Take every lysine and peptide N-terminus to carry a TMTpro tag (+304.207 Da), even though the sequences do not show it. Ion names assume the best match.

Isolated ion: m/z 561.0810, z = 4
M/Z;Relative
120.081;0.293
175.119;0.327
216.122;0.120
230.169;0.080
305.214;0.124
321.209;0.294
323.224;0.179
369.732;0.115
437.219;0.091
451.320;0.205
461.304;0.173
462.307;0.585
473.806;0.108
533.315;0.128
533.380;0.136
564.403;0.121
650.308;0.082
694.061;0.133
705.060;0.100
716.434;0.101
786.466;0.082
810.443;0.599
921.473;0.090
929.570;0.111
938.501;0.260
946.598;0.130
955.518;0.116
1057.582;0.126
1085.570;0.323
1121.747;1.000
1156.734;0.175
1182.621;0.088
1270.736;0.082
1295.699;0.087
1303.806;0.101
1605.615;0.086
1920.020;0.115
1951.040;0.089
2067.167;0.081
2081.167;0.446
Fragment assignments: 175.119 = y1 +R; 946.598 = y5; 473.806 = y5++; 1156.734 = y7 +PL; 1303.806 = y8 +F; 716.434 = y9++ +Q; 810.443 = b4; 938.501 = b5 +Q; 1085.570 = b6 +F; 1182.621 = b7 +P; 1295.699 = b8 +L; 929.570 = y5-NH3; 921.473 = b5-NH3; 120.081 = imm(F); 305.214 = tag ion
ID: RFSDQFPLPLKER (0.99)
Molecular formula: C91[13C]14H167N23[15N]4O26; Monoisotopic mass: 2240.2927 Da; Explained intensity: 38%; Protein's organism: Mus musculus; Residues the ladder does not order: R1-D4, P9-E12

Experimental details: The sample was prepared from Mus musculus. The sample: strain: C57BL/6J; genotype: wild type; mixed in run: ages 6, 15, 24 and 30 months. The protease here was trypsin. MS used: Orbitrap Fusion Lumos.